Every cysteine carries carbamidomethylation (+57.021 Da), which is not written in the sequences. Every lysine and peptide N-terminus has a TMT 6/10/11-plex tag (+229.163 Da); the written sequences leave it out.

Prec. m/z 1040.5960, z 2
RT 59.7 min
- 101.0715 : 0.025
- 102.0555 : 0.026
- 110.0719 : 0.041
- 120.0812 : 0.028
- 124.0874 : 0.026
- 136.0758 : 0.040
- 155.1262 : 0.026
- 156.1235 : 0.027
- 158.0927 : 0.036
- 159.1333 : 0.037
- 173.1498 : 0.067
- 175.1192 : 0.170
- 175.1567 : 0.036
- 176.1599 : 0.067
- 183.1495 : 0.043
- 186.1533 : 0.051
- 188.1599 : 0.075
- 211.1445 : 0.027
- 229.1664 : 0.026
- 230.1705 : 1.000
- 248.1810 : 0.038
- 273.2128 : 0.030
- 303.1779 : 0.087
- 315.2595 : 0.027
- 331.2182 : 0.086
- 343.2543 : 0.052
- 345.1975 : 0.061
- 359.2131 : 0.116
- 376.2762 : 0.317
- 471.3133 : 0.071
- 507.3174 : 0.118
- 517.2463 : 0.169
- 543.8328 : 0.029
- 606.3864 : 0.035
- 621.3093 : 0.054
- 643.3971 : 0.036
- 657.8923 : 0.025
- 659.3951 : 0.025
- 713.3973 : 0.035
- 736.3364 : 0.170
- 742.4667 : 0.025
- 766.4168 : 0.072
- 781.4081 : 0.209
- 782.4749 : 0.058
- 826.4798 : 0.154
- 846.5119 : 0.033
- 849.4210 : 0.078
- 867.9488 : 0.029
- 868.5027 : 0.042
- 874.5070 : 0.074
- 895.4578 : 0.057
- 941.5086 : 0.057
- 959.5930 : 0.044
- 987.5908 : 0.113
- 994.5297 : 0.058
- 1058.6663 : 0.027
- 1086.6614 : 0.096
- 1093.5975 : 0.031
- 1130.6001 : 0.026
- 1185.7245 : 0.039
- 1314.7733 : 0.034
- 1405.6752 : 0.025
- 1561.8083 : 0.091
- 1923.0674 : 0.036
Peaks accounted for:
y1 +K: 376.2762
y2 +M: 507.3174
y3 +V: 606.3864
y4 +C: 766.4168
y5 +E: 895.4578
y6 +V: 994.5297
y7 +V: 1093.5975
y9 2+ +KL: 782.4749
y11 2+ +GD: 868.5027
b1 +D: 345.1975
b3 +GD: 517.2463
b4 +K: 874.5070
b5 +L: 987.5908
b6 +V: 1086.6614
b6 2+: 543.8328
b7 +V: 1185.7245
b8 +E: 1314.7733
b8 2+: 657.8923
a4: 846.5119
a5: 959.5930
a6: 1058.6663
internal GDKL: 643.3971
imm. E: 102.0555
cleaved tag: 230.1705
Interpretation: DGDKLVVECVMK, 99%
Modified residues: only the fixed ones | Share of listed intensity explained: 52% | Bonds covered: 10 of 11 | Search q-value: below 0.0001 | From protein: Fatty acid-binding protein, adipocyte (Fabp4, P04117) | Location: 110-121 | Protein's organism: Mus musculus | Precursor neutral mass: 2079.177 Da

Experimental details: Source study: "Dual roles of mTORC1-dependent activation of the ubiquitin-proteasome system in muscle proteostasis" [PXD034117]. Sample from Mus musculus. Sample details: material: skeletal muscle. Digestion enzyme: trypsin. Measured on Q Exactive HF.